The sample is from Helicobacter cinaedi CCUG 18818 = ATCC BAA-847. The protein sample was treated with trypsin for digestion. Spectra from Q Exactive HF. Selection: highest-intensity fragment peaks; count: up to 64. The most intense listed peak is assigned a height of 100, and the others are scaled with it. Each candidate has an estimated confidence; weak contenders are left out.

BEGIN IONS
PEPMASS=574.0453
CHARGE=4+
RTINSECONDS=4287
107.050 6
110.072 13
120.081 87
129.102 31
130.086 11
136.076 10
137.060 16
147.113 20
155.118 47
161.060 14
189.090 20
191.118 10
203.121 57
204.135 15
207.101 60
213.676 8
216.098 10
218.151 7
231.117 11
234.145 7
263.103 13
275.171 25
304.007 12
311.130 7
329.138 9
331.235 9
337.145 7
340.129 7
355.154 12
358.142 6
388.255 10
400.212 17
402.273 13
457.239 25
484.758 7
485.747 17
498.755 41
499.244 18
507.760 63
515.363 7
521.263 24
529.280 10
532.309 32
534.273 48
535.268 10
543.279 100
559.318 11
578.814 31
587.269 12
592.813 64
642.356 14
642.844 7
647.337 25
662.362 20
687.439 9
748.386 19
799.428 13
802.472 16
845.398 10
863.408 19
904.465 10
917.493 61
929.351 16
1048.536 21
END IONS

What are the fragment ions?
y1 +K 147.113, y2 +G 204.135, y3 +A 275.171, y4 +I 388.255, y6 +GS 532.309, y7 +D 647.337, y8 +T 748.386, y9 +D 863.408, b6 662.362, b7 +H 799.428, b7 2+ 400.212, b8 2+ +N 457.239, b9 2+ +T 507.760, b10 2+ +A 543.279, b11 2+ +V 592.813, b12 2+ +V 642.356, y1-H2O 129.102, y1-NH3 130.086, y9-H2O 845.398, b9-H2O 2+ 498.755, b9-NH3 2+ 499.244, b10-H2O 2+ 534.273, int NT 216.098, int FD 263.103, immonium H 110.072, immonium F 120.081, immonium Y 136.076

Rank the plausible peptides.
RTAGIYHNTAVVFDTDGSIAGK
Match confidence: 99%

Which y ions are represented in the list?
y1, y2, y3, y4, y6, y7, y8 and y9.